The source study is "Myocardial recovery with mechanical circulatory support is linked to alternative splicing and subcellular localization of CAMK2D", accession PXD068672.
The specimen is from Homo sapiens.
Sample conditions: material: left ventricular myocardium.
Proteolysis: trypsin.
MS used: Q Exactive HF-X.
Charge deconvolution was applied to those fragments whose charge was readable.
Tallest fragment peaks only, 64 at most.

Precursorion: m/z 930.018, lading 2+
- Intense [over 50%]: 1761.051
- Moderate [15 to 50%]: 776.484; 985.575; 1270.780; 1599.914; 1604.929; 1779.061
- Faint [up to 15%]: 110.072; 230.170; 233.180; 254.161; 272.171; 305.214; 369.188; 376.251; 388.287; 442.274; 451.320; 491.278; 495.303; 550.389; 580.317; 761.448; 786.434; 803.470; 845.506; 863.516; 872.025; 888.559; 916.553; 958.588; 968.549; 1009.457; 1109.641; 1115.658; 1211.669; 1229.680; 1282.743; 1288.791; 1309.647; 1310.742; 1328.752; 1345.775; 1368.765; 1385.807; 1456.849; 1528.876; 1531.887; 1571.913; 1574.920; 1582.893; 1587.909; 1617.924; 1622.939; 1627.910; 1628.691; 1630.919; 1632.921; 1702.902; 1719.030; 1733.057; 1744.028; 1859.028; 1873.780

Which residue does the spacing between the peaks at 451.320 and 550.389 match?
Gap 99.069: valine (V), residue mass 99.068.

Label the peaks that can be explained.
985.58 b7-98 | 776.48 y4 | 1270.78 y9-98 | 451.32 y1 | 1859.03 parent | 803.47 b5 | 491.28 b2 | 1211.67 b9-98 | 305.21 whole tag | 550.39 y2 | 888.56 a6 | 1368.77 y9 | 916.55 b6 | 1310.74 b10-98 | 376.25 b1 | 958.59 y6-98 | 1385.81 y10-98 | 845.51 y5-98 | 1309.65 b9

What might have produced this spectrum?
[TMTpro]-ADVGRLS[Phospho]PEVK[TMTpro] (very strong, 99%)

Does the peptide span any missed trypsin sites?
1 skipped, after R5.

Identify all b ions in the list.
b1, b2, b5, b6 and b9.

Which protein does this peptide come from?
Tuberin (TSC2, P49815), residues 1405 to 1415.

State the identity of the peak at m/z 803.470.
Peak at m/z 803.470, assigned b5: the first 5 residues (ADVGR), charge 1+.